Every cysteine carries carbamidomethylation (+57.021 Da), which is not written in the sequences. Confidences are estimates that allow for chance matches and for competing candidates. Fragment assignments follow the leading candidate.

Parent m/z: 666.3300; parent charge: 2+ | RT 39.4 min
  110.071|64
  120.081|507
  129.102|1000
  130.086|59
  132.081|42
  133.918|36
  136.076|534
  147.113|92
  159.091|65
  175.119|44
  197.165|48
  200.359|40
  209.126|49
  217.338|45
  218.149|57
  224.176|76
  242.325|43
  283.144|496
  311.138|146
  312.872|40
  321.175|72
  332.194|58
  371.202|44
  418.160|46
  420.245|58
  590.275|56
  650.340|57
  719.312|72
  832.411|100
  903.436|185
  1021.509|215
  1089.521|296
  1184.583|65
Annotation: 147.11 -> y1 +K | 321.18 -> y3 +SS | 420.25 -> y4 +V | 650.34 -> y6 +ET | 1021.51 -> y10 | 1184.58 -> y11 +Y | 311.14 -> b2 +FY | 129.10 -> y1-H2O | 130.09 -> y1-NH3 | 283.14 -> a2 | 120.08 -> imm F | 136.08 -> imm Y
Candidates:
1. FYGNSLETVSSK (secure, 99%)
Molecular formula: C59H90N14O21
Monoisotopic mass: 1330.6405 Da
Mass error: +3.7 ppm
Bond coverage: 6 of 11
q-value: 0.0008
Protein match: Probable ATP-dependent RNA helicase DDX60 (DDX60, Q8IY21)
Location: 541-552
Protein's organism: Homo sapiens
Observed mass: 1330.645 Da

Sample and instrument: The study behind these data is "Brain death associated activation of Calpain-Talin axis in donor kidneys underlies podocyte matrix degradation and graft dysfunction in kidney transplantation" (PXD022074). Organism: Homo sapiens. Proteins were digested with trypsin. The instrument was Q Exactive HF.